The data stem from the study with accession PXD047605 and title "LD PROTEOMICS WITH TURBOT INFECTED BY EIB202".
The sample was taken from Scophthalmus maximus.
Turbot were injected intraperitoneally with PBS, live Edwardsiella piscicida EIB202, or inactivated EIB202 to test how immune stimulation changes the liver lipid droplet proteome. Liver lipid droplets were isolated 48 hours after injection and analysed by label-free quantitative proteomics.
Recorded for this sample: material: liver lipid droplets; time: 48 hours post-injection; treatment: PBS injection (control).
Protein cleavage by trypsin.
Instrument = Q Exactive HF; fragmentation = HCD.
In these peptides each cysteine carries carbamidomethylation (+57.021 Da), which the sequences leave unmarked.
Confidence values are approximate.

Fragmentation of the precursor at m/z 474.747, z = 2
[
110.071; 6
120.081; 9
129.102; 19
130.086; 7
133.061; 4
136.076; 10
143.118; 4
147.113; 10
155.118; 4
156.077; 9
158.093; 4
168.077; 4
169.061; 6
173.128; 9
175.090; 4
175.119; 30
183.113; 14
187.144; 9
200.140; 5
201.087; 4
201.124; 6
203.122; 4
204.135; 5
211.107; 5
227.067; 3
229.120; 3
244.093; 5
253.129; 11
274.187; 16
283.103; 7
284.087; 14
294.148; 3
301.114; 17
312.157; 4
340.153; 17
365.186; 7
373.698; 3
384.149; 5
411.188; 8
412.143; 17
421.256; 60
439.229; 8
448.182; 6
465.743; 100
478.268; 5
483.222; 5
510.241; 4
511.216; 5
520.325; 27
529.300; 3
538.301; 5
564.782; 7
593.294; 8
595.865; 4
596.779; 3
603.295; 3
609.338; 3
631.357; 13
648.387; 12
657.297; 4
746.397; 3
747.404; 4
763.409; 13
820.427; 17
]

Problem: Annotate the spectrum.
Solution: y(1) +R (175.119), y(2) +V (274.187), y(3) +F (421.256), y(4) +V (520.325), y(5) +Q (648.387), y(6) +D (763.409), y(7) +G (820.427), b(3) +QGD (301.114), y(5)-17 (631.357), y(6)-17(2+) (373.698), b(2)-18 (168.077), b(2)-17 (169.061), b(3)-18 (283.103), b(3)-17 (284.087), b(4)-17 (412.143), b(5)-17 (511.216), b(6)-18 (657.297), a(2) (158.093), precursor-18(2+) (465.743), internal DQ (244.093), imm(F) (120.081)

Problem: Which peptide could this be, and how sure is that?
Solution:
1. QGDQVFVR (99%)

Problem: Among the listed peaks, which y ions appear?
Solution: y1, y2, y3, y4, y5, y6 and y7.

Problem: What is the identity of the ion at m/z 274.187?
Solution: m/z 274.187 represents y(2), namely the last 2 residues (VR), charge 1+.